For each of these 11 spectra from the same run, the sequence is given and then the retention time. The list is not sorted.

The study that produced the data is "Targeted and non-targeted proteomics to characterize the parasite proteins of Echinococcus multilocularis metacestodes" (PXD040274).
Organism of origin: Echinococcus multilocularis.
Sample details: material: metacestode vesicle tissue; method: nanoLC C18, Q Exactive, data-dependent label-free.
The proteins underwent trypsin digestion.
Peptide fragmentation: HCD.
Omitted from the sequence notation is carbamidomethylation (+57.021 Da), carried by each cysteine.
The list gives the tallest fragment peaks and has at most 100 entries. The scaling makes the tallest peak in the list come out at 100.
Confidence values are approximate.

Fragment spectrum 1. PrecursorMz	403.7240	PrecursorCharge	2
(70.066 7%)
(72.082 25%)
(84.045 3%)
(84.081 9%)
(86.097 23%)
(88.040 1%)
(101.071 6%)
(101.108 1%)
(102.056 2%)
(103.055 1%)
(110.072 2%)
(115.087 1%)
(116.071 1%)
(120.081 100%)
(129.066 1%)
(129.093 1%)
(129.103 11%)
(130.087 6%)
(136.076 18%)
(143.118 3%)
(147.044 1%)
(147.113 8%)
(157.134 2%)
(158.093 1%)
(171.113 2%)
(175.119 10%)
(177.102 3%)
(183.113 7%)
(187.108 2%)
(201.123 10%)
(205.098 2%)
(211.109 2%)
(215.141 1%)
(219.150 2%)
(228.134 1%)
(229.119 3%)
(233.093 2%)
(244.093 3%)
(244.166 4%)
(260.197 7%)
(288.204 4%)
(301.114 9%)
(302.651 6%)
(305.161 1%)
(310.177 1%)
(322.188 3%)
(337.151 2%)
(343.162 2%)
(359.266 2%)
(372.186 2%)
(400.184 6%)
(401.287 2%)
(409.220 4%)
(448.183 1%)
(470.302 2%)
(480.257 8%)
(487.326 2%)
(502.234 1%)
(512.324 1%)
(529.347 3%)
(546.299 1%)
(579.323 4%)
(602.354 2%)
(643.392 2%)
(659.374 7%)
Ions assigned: [(147.113, "y1"), (260.197, "y2"), (359.266, "y3"), (487.326, "y4"), (244.166, "y4²⁺"), (602.354, "y5"), (659.374, "y6"), (205.098, "b2"), (448.183, "b4"), (129.103, "y1-H2O"), (130.087, "y1-NH3"), (470.302, "y4-NH3"), (177.102, "a2"), (228.134, "QV internal"), (244.093, "DQ internal"), (301.114, "GDQ internal"), (343.162, "DQV internal"), (400.184, "GDQV internal"), (72.082, "imm. V"), (84.045, "imm. Q-NH3"), (84.081, "imm. K-NH3"), (86.097, "imm. L/I"), (88.040, "imm. D"), (101.071, "imm. Q"), (101.108, "imm. K"), (120.081, "imm. F")]
Sequence: FGDQVLK (near certain)
Retention time: 20.7 min

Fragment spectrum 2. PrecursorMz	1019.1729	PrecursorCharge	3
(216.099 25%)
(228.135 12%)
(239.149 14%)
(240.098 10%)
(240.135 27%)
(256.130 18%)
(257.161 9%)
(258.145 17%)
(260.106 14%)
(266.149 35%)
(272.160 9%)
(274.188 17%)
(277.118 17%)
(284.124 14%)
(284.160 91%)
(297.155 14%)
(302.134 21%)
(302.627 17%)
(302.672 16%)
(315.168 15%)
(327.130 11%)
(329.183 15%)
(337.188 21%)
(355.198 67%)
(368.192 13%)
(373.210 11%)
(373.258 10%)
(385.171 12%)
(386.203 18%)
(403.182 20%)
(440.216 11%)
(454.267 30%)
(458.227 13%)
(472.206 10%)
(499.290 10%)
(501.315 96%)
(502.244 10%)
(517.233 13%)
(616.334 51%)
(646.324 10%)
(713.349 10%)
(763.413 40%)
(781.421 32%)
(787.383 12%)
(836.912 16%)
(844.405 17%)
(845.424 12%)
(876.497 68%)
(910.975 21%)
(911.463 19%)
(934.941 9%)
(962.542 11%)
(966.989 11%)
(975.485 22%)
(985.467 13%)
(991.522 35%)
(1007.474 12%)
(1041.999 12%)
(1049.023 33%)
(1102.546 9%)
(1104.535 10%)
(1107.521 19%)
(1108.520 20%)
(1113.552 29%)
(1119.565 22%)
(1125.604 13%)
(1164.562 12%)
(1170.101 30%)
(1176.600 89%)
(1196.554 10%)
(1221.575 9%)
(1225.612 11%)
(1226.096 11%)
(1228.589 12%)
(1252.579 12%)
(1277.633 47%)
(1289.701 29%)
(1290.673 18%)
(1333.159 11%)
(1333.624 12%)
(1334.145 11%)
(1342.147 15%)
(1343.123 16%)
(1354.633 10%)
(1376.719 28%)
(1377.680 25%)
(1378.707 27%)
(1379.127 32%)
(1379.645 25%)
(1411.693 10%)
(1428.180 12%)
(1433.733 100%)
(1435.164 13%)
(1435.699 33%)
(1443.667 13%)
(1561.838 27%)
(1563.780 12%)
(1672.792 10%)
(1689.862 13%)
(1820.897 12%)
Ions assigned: [(274.188, "y2"), (373.258, "y3"), (501.315, "y4"), (616.334, "y5"), (763.413, "y6"), (876.497, "y7"), (991.522, "y8"), (1119.565, "y9"), (1176.600, "y10"), (1289.701, "y11"), (1376.719, "y12"), (1433.733, "y13"), (1561.838, "y14"), (781.421, "y14²⁺"), (1689.862, "y15"), (1820.897, "y16"), (910.975, "y16²⁺"), (975.485, "y17²⁺"), (1049.023, "y18²⁺"), (1113.552, "y19²⁺"), (1170.101, "y20²⁺"), (1277.633, "y22²⁺"), (1377.680, "y24²⁺"), (1428.180, "y25²⁺"), (373.210, "b4"), (502.244, "b5"), (1342.147, "b24²⁺"), (257.161, "y2-NH3"), (1102.546, "y9-NH3"), (966.989, "y17-NH3²⁺"), (1104.535, "y19-H2O²⁺"), (1225.612, "y21-NH3²⁺"), (1333.159, "y23-H2O²⁺"), (284.160, "b3-H2O"), (355.198, "b4-H2O"), (1333.624, "b24-NH3²⁺"), (216.099, "SQ internal"), (228.135, "QV internal"), (240.135, "GSL-H2O internal"), (258.145, "GSL internal"), (260.106, "MQ internal"), (277.118, "EF internal"), (284.124, "TAE-H2O internal"), (302.134, "TAE internal"), (315.168, "GSLG internal"), (329.183, "SQL internal"), (386.203, "SLGQ internal"), (403.182, "TTAE internal"), (458.227, "ESQL internal")]
Sequence: VTTAESQLEFEMQKGSLGQDLFDQVVR (near certain)
Retention time: 44.5 min

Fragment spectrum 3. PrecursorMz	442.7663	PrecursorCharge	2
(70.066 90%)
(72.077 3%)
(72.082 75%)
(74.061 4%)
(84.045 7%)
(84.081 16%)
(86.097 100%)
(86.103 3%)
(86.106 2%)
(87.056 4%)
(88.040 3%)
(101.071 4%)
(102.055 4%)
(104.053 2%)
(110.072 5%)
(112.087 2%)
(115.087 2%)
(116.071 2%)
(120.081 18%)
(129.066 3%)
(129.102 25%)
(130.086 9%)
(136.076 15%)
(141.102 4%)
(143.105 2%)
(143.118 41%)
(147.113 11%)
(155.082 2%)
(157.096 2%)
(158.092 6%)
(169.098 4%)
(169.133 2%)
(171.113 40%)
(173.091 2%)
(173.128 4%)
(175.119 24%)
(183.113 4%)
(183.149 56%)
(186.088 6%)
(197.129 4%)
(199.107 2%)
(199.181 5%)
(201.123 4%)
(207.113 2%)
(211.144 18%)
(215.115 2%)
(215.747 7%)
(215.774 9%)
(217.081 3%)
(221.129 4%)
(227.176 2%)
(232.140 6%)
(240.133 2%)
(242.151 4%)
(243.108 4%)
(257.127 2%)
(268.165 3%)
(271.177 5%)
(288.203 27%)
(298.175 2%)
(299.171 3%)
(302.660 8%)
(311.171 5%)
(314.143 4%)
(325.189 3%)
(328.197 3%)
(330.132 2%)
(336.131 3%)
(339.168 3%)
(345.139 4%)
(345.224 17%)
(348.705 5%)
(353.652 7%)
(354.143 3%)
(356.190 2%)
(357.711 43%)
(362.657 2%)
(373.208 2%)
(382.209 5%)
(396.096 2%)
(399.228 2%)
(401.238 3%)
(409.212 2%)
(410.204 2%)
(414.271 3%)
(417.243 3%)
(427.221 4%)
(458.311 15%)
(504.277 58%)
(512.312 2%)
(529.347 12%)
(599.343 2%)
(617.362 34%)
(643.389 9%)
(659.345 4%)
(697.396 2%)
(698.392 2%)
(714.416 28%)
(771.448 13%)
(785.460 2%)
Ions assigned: [(175.119, "y1"), (288.203, "y2"), (417.243, "y3"), (504.277, "y4"), (617.362, "y5"), (714.416, "y6"), (357.711, "y6²⁺"), (171.113, "b2"), (268.165, "b3"), (158.092, "y1-NH3"), (271.177, "y2-NH3"), (348.705, "y6-H2O²⁺"), (143.118, "a2"), (141.102, "AP-CO internal"), (169.098, "AP internal"), (173.128, "LS-CO internal"), (183.113, "LS-H2O internal"), (183.149, "PL-CO internal"), (201.123, "LS internal"), (211.144, "PL internal"), (217.081, "SE internal"), (298.175, "PLS internal"), (427.221, "PLSE internal"), (70.066, "imm. P"), (72.082, "imm. V"), (84.045, "imm. E-H2O"), (86.097, "imm. L/I"), (102.055, "imm. E"), (112.087, "imm. R-NH3")]
Sequence: VAPLSELR (very likely)
Retention time: 24.8 min

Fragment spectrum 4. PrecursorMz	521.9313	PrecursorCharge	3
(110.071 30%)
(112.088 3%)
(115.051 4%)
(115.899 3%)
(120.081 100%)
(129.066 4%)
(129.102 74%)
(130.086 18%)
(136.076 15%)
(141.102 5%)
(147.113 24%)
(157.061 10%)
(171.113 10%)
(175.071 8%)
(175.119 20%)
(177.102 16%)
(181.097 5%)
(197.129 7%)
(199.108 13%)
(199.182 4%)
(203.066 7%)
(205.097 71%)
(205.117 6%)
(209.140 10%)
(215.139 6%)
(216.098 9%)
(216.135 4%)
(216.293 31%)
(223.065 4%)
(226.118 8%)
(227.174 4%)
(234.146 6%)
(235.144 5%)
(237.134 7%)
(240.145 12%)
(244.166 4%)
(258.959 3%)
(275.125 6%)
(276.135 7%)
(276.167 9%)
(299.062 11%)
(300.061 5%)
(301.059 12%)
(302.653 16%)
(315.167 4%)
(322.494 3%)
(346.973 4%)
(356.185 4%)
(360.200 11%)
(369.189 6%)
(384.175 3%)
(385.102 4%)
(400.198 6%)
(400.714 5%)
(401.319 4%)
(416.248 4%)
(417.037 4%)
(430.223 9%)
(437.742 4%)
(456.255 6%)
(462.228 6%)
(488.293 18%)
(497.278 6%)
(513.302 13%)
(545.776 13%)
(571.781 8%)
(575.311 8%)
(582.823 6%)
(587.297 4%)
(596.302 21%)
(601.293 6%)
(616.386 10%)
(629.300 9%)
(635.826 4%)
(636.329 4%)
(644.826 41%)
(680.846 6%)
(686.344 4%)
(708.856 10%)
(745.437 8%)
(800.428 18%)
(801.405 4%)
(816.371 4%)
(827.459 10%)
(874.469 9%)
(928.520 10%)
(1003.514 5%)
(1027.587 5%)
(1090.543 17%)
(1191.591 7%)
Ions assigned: [(175.119, "y1"), (360.200, "y3"), (488.293, "y4"), (616.386, "y5"), (745.437, "y6"), (874.469, "y7"), (437.742, "y7²⁺"), (1003.514, "y8"), (1090.543, "y9"), (545.776, "y9²⁺"), (1191.591, "y10"), (596.302, "y10²⁺"), (644.826, "y11²⁺"), (430.223, "y11³⁺"), (708.856, "y13²⁺"), (205.097, "b2"), (276.135, "b3"), (587.297, "y10-H2O²⁺"), (635.826, "y11-H2O²⁺"), (177.102, "a2"), (226.118, "GAP internal"), (112.088, "imm. R-NH3"), (120.081, "imm. F"), (636.329, "y11-H2O²⁺ iso1")]
Sequence: FGAPTSEEEKKNAR (near certain)
Retention time: 14.8 min

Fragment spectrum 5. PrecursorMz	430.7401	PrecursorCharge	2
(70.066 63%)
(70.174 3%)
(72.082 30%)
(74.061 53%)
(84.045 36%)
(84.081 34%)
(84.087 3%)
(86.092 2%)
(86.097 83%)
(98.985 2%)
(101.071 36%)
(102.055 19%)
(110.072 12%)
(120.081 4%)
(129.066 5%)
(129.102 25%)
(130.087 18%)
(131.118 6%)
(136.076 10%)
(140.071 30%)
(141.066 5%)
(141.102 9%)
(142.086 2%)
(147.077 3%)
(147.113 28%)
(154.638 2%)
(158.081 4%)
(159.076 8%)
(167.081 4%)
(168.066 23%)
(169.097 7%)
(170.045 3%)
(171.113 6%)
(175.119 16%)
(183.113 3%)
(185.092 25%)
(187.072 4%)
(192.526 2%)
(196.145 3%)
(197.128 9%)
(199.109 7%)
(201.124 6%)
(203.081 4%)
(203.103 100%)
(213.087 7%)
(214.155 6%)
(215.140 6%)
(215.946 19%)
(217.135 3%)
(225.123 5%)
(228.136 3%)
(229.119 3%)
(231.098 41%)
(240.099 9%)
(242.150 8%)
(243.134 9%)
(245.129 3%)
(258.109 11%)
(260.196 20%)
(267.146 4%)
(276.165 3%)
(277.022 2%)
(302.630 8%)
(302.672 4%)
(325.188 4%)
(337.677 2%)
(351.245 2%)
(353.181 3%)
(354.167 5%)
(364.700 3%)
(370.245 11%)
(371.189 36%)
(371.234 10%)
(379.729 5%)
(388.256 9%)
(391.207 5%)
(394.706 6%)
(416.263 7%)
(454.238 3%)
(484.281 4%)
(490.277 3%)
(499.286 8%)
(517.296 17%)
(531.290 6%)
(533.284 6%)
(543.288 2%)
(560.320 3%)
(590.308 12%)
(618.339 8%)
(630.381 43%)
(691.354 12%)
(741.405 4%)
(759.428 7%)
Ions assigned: [(147.113, "y1"), (260.196, "y2"), (388.256, "y3"), (517.296, "y4"), (630.381, "y5"), (759.428, "y6"), (231.098, "b2"), (129.102, "y1-H2O"), (130.087, "y1-NH3"), (370.245, "y3-H2O"), (371.234, "y3-NH3"), (499.286, "y4-H2O"), (213.087, "b2-H2O"), (74.061, "a1"), (203.103, "a2"), (84.045, "imm. E-H2O"), (84.081, "imm. K-NH3"), (86.097, "imm. L/I"), (101.071, "imm. Q"), (102.055, "imm. E")]
Sequence: TELEQIK (near certain)
Retention time: 18.2 min

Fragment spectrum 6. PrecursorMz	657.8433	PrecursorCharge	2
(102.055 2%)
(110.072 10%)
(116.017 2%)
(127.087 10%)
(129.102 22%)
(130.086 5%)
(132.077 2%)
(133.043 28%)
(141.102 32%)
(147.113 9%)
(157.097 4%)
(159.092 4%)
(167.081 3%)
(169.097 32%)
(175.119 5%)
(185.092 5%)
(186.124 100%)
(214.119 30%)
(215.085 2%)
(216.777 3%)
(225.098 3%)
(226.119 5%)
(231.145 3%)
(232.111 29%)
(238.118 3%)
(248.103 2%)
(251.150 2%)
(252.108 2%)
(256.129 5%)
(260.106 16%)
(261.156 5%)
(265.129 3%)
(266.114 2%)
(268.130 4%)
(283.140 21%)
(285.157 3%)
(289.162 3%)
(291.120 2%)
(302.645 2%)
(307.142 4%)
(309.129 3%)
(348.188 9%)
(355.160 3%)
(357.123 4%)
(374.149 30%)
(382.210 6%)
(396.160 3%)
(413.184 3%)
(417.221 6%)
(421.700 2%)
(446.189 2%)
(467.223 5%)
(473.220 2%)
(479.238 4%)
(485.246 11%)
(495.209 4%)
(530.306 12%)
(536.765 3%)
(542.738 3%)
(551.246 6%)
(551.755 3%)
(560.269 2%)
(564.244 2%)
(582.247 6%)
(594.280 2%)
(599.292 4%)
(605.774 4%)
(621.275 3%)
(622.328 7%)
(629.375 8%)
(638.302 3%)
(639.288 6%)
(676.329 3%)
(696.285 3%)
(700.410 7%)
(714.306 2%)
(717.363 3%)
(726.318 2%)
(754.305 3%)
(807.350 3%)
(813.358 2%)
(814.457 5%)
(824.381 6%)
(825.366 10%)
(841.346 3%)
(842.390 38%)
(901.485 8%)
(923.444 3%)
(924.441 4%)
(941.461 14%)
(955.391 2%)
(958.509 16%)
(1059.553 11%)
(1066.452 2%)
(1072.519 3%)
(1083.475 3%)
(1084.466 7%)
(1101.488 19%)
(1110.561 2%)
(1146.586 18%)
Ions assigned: [(175.119, "y1"), (289.162, "y2"), (417.221, "y3"), (530.306, "y4"), (629.375, "y5"), (700.410, "y6"), (814.457, "y7"), (901.485, "y8"), (958.509, "y9"), (1059.553, "y10"), (1146.586, "y11"), (622.328, "y12²⁺"), (169.097, "b2"), (256.129, "b3"), (238.118, "b3-H2O"), (141.102, "a2"), (285.157, "NAV internal")]
Sequence: APSTGSNAVLQNR (near certain)
Looks chimeric with: NVCVWGNHSNK, 2+, precursor 657.80. Ions: y1 147.113, b2 214.119, y2 261.156, y3 348.188, b3 374.149, b4 473.220, y4 485.246, y5 599.292, y7 842.390, y8 941.461, y9 1101.488
Retention time: 17.8 min

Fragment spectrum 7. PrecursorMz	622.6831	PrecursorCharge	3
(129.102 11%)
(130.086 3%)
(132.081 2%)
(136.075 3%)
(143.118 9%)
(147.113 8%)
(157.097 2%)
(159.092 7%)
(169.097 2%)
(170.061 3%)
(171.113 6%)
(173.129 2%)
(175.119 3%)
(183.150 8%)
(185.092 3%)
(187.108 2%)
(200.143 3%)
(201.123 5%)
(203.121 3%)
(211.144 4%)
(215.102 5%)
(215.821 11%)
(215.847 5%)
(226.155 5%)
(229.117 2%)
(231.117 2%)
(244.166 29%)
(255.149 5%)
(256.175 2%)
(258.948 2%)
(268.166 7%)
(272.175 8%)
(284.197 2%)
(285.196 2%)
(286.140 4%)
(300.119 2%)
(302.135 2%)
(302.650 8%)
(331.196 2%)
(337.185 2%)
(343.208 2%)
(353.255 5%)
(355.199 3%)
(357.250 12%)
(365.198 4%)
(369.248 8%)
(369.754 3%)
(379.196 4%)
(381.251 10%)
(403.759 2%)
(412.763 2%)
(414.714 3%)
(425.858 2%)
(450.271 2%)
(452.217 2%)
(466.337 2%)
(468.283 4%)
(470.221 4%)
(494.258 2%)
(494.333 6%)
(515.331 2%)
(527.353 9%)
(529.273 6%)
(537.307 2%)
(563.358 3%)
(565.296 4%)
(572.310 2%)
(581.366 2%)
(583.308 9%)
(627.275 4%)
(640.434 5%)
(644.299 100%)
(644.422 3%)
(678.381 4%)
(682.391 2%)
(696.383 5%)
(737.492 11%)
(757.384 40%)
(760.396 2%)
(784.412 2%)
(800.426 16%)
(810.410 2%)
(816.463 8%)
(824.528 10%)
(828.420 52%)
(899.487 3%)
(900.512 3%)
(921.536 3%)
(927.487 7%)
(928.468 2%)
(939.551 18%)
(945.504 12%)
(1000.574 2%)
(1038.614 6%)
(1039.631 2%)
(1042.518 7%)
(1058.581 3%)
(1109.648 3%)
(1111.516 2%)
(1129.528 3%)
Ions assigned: [(147.113, "y1"), (244.166, "y2"), (357.250, "y3"), (527.353, "y5"), (640.434, "y6"), (737.492, "y7"), (369.248, "y7²⁺"), (824.528, "y8"), (412.763, "y8²⁺"), (939.551, "y9"), (1038.614, "y10"), (1109.648, "y11"), (256.175, "b2"), (343.208, "b3"), (529.273, "b5"), (644.299, "b6"), (757.384, "b7"), (379.196, "b7²⁺"), (828.420, "b8"), (414.714, "b8²⁺"), (927.487, "b9"), (1042.518, "b10"), (129.102, "y1-H2O"), (130.086, "y1-NH3"), (226.155, "y2-H2O"), (403.759, "y8-H2O²⁺"), (921.536, "y9-H2O"), (627.275, "b6-NH3"), (810.410, "b8-H2O"), (800.426, "a8"), (143.118, "AV-CO internal"), (157.097, "SP-CO internal"), (169.097, "VS-H2O internal"), (171.113, "AV internal"), (183.150, "PI-CO internal"), (185.092, "SP internal"), (187.108, "VS internal"), (201.123, "DI-CO internal"), (211.144, "PI internal"), (215.102, "VD internal"), (229.117, "DI internal"), (268.166, "PIG internal"), (284.197, "IAV internal"), (286.140, "AVD internal"), (300.119, "DSP internal"), (302.135, "VDS internal"), (355.199, "SPIG internal"), (381.251, "PIGL internal"), (494.333, "PIGLL internal")]
Sequence: RVSGEDIAVDSPIGLLPK (near certain)
Retention time: 36.5 min

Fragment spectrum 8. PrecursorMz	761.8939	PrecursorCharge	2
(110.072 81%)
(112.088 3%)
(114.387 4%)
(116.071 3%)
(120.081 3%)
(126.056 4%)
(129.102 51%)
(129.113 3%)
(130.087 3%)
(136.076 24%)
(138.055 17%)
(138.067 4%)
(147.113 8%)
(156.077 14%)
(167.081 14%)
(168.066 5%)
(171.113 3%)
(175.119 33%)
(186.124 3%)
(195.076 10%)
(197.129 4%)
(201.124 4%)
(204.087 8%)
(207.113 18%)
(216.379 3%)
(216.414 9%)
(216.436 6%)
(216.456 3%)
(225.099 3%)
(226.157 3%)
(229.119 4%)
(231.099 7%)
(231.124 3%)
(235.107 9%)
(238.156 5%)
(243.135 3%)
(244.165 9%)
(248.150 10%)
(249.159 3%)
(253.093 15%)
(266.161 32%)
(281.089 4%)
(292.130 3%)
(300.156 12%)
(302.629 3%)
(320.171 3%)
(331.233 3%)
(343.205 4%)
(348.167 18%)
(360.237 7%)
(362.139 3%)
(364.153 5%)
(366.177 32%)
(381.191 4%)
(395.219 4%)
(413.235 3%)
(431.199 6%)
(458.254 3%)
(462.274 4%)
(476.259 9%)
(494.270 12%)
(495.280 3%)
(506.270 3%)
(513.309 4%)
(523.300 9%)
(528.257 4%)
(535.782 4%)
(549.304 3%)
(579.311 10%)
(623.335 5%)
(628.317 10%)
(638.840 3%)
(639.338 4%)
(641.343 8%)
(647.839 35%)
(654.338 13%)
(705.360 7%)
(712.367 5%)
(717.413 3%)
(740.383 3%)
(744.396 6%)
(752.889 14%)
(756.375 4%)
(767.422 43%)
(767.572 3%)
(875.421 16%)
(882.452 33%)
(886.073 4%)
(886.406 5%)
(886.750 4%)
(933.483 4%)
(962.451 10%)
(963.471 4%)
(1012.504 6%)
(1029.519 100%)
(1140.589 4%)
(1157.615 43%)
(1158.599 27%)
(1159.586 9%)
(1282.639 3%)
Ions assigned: [(175.119, "y1"), (360.237, "y3"), (523.300, "y4"), (654.338, "y5"), (767.422, "y6"), (882.452, "y7"), (1029.519, "y8"), (1157.615, "y9"), (579.311, "y9²⁺"), (647.839, "y10²⁺"), (705.360, "y11²⁺"), (229.119, "b2"), (366.177, "b3"), (494.270, "b4"), (641.343, "b5"), (756.375, "b6"), (343.205, "y3-NH3"), (506.270, "y4-NH3"), (1012.504, "y8-NH3"), (1140.589, "y9-NH3"), (638.840, "y10-H2O²⁺"), (348.167, "b3-H2O"), (476.259, "b4-H2O"), (623.335, "b5-H2O"), (201.124, "a2"), (752.889, "precursor-H2O²⁺"), (186.124, "GK internal"), (225.099, "DH-CO internal"), (253.093, "DH internal"), (266.161, "HK internal"), (381.191, "DHK internal"), (528.257, "DHKF internal"), (110.072, "imm. H"), (112.088, "imm. R-NH3"), (120.081, "imm. F"), (129.113, "imm. R"), (136.076, "imm. Y"), (639.338, "y10-H2O²⁺ iso1")]
Sequence: LDHKFDLMYGKR (near certain)
Retention time: 22.6 min

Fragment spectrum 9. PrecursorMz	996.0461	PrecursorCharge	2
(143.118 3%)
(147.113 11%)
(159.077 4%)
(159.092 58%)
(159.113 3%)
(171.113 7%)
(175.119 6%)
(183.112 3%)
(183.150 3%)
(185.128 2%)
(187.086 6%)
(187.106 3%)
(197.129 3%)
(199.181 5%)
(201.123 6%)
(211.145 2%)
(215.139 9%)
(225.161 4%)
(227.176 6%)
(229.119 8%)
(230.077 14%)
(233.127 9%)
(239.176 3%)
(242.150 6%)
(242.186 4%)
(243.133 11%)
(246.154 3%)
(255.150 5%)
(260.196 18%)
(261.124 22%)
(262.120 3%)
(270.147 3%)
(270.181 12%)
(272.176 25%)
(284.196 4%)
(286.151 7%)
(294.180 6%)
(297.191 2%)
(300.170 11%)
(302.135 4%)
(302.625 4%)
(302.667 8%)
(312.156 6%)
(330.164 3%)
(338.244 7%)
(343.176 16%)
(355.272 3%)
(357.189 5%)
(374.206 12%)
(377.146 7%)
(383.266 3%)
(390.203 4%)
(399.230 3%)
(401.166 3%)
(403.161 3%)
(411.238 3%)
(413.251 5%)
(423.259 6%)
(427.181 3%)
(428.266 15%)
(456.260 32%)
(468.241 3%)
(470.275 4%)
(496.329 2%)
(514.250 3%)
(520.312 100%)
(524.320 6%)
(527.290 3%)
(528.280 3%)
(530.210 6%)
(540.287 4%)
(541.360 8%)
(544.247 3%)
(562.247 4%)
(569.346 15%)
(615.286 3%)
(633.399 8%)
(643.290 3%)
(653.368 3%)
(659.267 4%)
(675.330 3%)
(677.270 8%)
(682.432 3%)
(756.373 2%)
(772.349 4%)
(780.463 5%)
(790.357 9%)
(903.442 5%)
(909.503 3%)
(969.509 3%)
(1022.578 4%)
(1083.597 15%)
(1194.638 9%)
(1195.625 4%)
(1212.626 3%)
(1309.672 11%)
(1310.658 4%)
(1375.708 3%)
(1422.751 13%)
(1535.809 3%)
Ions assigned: [(147.113, "y1"), (260.196, "y2"), (423.259, "y3"), (520.312, "y4"), (633.399, "y5"), (780.463, "y6"), (909.503, "y7"), (1022.578, "y8"), (1194.638, "y10"), (1309.672, "y11"), (1422.751, "y12"), (171.113, "b2"), (270.181, "b3"), (456.260, "b4"), (569.346, "b5"), (682.432, "b6"), (969.509, "b9"), (143.118, "a2"), (242.186, "a3"), (428.266, "a4"), (183.150, "IP-CO internal"), (199.181, "IL-CO internal"), (201.123, "LD-CO internal"), (211.145, "IP internal"), (215.139, "LE-CO internal"), (227.176, "IL internal"), (229.119, "LD internal"), (233.127, "PY-CO internal"), (243.133, "LE internal"), (261.124, "PY internal"), (272.176, "WI-CO internal"), (300.170, "WI internal"), (343.176, "GVW internal"), (374.206, "IPY internal"), (390.203, "LEF internal"), (401.166, "LDGD internal"), (413.251, "WIL internal"), (528.280, "WILD internal"), (159.092, "imm. W")]
Sequence: LGVWILDGDLEFIPYLK (near certain)
Retention time: 51.5 min

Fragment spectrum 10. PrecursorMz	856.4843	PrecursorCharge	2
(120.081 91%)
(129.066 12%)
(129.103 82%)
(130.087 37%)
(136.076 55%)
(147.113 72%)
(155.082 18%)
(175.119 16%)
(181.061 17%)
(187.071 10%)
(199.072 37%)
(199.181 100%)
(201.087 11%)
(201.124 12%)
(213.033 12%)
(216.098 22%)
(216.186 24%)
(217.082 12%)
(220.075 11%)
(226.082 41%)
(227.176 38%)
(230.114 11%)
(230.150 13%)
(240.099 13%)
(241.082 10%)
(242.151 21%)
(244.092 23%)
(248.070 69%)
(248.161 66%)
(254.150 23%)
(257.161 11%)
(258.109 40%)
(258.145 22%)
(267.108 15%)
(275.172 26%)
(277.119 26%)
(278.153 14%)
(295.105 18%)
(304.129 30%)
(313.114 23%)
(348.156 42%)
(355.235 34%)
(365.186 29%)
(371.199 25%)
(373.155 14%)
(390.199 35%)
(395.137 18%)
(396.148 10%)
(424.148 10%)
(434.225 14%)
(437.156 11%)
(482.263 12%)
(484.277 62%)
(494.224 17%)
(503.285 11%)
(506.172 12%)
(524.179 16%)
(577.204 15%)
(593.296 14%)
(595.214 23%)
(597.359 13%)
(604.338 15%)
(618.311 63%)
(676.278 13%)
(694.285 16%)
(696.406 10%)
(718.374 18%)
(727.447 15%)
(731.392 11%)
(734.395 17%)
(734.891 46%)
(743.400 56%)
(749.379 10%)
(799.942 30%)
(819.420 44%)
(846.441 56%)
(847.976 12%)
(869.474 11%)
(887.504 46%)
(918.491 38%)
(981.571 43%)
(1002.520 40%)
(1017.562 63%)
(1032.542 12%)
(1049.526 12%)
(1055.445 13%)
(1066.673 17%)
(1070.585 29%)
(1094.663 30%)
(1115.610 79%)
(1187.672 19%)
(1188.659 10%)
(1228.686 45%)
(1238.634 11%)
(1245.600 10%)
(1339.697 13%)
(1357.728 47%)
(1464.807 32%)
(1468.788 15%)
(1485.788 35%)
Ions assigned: [(147.113, "y1"), (248.161, "y2"), (434.225, "y4"), (618.311, "y6"), (731.392, "y7"), (887.504, "y8"), (1002.520, "y9"), (1115.610, "y10"), (1228.686, "y11"), (1357.728, "y12"), (1485.788, "y13"), (743.400, "y13²⁺"), (799.942, "y14²⁺"), (227.176, "b2"), (355.235, "b3"), (484.277, "b4"), (597.359, "b5"), (981.571, "b8"), (1094.663, "b9"), (1464.807, "b13"), (129.103, "y1-H2O"), (130.087, "y1-NH3"), (230.150, "y2-H2O"), (869.474, "y8-H2O"), (734.395, "y13-H2O²⁺"), (734.891, "y13-NH3²⁺"), (199.181, "a2"), (847.976, "precursor-NH3²⁺"), (187.071, "GE internal"), (230.114, "QE-CO internal"), (240.099, "QE-H2O internal"), (242.151, "IQ internal"), (258.109, "QE internal")]
Sequence: IIQEIIDRLPSGETK (near certain)
Looks chimeric with: ENSEGEYSQLEHESVPGVVESMK, 3+, precursor 855.39. Ions: b2 244.092, y2 278.153, y3 365.186, y4 494.224, y5 593.296, y8 846.441, y10 1032.542
Retention time: 33.3 min

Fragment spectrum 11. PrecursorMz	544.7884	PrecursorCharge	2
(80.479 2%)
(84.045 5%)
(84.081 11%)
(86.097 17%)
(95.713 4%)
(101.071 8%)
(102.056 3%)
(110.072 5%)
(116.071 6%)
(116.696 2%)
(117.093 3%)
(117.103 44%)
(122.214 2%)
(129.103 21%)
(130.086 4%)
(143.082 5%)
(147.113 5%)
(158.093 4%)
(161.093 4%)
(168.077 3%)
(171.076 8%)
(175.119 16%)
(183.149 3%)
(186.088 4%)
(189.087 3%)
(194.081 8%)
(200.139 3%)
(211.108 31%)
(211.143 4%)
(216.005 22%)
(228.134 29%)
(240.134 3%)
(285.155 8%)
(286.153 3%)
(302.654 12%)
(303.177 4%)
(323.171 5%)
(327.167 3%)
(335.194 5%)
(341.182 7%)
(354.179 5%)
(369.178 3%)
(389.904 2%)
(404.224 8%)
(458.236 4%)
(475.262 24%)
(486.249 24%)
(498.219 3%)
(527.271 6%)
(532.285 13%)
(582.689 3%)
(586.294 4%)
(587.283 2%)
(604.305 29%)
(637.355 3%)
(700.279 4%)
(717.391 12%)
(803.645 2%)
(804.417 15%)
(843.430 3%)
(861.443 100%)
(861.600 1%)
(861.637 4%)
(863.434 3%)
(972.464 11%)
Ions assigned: [(175.119, "y1"), (303.177, "y2"), (404.224, "y3"), (475.262, "y4"), (604.305, "y5"), (302.654, "y5²⁺"), (717.391, "y6"), (804.417, "y7"), (861.443, "y8"), (228.134, "b2"), (285.155, "b3"), (158.093, "y1-NH3"), (286.153, "y2-NH3"), (458.236, "y4-NH3"), (586.294, "y5-H2O"), (587.283, "y5-NH3"), (843.430, "y8-H2O"), (486.249, "y9-H2O²⁺"), (211.108, "b2-NH3"), (354.179, "b4-H2O"), (200.139, "a2"), (186.088, "QG internal"), (84.045, "imm. E-H2O"), (86.097, "imm. L/I"), (101.071, "imm. Q"), (102.056, "imm. E")]
Sequence: VQGSIEATQR (near certain)
Retention time: 15.5 min